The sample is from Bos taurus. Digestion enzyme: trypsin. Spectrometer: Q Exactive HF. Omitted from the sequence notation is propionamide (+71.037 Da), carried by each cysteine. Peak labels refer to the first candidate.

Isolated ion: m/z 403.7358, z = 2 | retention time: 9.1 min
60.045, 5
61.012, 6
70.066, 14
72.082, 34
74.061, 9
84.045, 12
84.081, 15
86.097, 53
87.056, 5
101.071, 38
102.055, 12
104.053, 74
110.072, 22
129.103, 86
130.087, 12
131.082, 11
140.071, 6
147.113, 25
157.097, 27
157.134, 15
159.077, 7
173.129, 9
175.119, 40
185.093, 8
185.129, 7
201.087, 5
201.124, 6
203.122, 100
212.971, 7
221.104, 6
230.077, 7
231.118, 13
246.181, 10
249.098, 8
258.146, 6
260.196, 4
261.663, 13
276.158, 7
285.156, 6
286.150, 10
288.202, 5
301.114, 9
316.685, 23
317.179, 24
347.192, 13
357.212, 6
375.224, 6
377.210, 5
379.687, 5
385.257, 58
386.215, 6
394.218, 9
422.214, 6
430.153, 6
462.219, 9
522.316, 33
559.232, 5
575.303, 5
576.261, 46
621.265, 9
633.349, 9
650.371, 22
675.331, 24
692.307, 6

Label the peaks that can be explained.
mz,ion
175.119,y1+ +R
288.202,y2+ +L
385.257,y3+ +P
522.316,y4+ +H
261.663,y4++
650.371,y5+ +Q
375.224,y6++ +V
157.097,b2+ +GV
285.156,b3+ +Q
422.214,b4+ +H
316.685,b6++ +PL
633.349,y5-NH3+
317.179,y5-NH3++
129.103,a2+
394.218,a4+
70.066,imm. P
72.082,imm. V
84.045,imm. Q-NH3
86.097,imm. L/I
101.071,imm. Q
110.072,imm. H

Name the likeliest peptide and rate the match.
GVQHPLR, probability 0.99
Likely interfering peptide: MVNDAEK/2 at m/z 403.69, with y1+ 147.113, b2+ 231.118, y2+ 276.158, y3+ 347.192, y4+ 462.219, y5+ 576.261, y6+ 675.331